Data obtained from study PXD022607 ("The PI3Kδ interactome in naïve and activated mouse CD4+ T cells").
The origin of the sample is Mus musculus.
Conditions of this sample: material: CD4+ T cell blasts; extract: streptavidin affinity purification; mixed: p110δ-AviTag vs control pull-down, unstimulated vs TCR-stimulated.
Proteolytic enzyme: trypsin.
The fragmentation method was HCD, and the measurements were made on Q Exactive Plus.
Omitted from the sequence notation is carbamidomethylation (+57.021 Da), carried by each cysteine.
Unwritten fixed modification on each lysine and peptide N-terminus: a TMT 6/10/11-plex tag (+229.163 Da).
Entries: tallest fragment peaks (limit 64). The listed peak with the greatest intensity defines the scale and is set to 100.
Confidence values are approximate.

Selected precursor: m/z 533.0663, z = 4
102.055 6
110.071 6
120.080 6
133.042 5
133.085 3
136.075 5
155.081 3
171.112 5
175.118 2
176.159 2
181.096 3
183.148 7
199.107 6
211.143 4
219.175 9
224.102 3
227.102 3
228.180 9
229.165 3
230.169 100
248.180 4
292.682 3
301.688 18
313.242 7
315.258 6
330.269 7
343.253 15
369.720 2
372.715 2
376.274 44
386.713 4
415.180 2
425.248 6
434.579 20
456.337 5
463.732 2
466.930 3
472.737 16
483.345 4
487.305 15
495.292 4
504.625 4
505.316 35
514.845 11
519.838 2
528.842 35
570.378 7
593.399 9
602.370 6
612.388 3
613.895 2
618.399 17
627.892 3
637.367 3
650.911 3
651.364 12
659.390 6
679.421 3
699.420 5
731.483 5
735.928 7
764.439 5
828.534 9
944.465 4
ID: ILNEKPTTDGPEK, probability 99%
Intensity explained: 56%; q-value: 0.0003; Protein match: STE20-like serine/threonine-protein kinase (Slk, O54988); Location: 380-392; Measured neutral mass: 2128.236 Da; Order not shown by the fragments: P6-T7, T8-D9
Annotation: {"230.169": "whole tag", "376.274": "y1+", "505.316": "y2+", "528.842": "b5++", "301.688": "y3++", "343.253": "b1+", "487.305": "y2-H2O+", "570.378": "b3+", "735.928": "b9++", "602.370": "y3+", "315.258": "a1+", "102.055": "imm E", "659.390": "y4+", "456.337": "b2+", "764.439": "b10++", "699.420": "b4+", "627.892": "b7++", "292.682": "y3-H2O++", "519.838": "b5-H2O++", "415.180": "internal PTTD"}